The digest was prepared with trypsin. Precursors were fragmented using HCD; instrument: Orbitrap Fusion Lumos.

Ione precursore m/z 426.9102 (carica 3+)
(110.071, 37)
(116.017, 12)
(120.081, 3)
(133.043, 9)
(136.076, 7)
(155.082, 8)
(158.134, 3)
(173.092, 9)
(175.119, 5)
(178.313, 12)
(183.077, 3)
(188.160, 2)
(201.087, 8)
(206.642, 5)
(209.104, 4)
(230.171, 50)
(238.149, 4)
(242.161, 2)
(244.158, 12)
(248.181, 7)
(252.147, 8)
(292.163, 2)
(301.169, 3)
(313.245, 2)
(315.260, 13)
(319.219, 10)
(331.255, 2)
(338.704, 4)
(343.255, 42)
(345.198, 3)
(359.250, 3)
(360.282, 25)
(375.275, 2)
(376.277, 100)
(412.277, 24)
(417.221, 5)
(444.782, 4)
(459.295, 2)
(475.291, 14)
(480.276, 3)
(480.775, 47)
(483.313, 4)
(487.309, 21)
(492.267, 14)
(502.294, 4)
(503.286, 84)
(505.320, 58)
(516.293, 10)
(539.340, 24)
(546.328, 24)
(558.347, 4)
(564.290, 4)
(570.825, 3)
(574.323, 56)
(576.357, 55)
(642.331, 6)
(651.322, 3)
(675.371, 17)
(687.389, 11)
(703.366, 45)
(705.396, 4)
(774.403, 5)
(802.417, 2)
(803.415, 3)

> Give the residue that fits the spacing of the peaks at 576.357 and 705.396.
Between the peaks lies a gap of 129.039, matching glutamate (E), for which the residue mass is 129.043.

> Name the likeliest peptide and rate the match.
(+229.16)-IC(+57.02)AEAEK(+229.16), 0.99

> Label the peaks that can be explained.
m/z 376.277: y1
m/z 503.286: b2
m/z 505.320: y2
m/z 574.323: b3
m/z 576.357: y3
m/z 230.171: intact tag
m/z 703.366: b4
m/z 343.255: b1
m/z 546.328: a3
m/z 487.309: y2-H2O
m/z 675.371: a4
m/z 475.291: a2
m/z 315.260: a1
m/z 244.158: y2-H2O^2
m/z 687.389: y4-H2O
m/z 133.043: immonium C(cam)
m/z 173.092: int(AE-CO)
m/z 201.087: int(AE)
m/z 774.403: b5
m/z 705.396: y4
m/z 558.347: y3-H2O
m/z 183.077: int(AE-H2O)
m/z 359.250: y1-NH3

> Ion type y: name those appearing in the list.
y1, y2, y3 and y4.

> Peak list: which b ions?
b1, b2, b3, b4 and b5.

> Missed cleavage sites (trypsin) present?
Zero missed sites.